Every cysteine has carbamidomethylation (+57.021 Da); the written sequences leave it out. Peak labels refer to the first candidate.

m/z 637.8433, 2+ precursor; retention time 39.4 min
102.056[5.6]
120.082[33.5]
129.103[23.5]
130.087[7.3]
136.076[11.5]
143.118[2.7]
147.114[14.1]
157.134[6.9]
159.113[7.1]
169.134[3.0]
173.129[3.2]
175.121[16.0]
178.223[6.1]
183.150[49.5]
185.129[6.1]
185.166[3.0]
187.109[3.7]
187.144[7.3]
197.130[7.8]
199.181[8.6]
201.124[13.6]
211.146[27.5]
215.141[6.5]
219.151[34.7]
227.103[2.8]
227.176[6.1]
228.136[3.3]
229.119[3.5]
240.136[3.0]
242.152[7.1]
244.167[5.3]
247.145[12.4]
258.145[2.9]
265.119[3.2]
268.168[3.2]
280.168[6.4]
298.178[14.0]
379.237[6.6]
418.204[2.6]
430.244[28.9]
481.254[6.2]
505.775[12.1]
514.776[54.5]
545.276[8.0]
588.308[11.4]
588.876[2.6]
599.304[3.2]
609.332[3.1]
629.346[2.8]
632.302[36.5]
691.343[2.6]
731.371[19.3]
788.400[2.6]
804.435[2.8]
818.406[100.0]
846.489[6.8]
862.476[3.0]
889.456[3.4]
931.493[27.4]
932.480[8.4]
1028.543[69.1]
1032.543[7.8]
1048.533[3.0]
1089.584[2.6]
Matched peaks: 120.08 is F immonium | 159.11 is int SV-CO | 173.13 is int LS-CO | 175.12 is y1 | 183.15 is int PL-CO | 187.11 is int SV | 201.12 is int LS | 211.15 is int PL | 219.15 is a2 | 247.15 is b2 | 280.17 is int PLS-H2O | 298.18 is int PLS | 430.24 is y4 | 505.78 is y10-H2O 2+ | 514.78 is y10 2+ | 545.28 is y5 | 588.31 is y11 2+ | 599.30 is int PLSVSD | 632.30 is y6 | 731.37 is y7 | 818.41 is y8 | 931.49 is y9 | 932.48 is b9 | 1028.54 is y10
Top hit: VFPLSVSDSPAR (confidence 99%)
Chemical formula: C57H91N15O18
Calculated mass: 1273.6667 Da
Intensity explained: 73%
Neutral mass: 1273.672 Da

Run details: Conditions of this sample: run type: standard; material: synthetic tryptic peptide pool. Note that the data were acquired on Orbitrap Fusion ETD with HCD fragmentation. Material: synthetic peptides.